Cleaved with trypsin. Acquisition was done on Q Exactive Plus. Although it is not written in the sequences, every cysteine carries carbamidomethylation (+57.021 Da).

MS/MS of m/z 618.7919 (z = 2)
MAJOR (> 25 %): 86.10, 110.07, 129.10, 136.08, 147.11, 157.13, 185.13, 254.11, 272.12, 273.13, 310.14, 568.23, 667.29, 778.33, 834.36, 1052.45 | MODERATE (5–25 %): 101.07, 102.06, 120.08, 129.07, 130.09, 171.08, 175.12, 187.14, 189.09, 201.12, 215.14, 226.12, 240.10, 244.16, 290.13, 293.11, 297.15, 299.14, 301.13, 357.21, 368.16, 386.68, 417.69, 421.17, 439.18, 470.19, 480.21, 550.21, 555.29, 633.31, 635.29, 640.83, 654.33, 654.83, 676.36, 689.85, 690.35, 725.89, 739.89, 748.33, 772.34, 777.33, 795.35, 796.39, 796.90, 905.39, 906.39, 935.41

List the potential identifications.
  STTLPQEDMSK - 99%

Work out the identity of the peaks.
ion	m/z
immonium L/I	86.10
y7	834.36
b3-H2O	272.12
y1-H2O	129.10
y1	147.11
y7^2	417.69
immonium Q	101.07
y1-NH3	130.09
int(PQED)	470.19
immonium E	102.06
b3	290.13
b2-H2O	171.08
y4	480.21
b2	189.09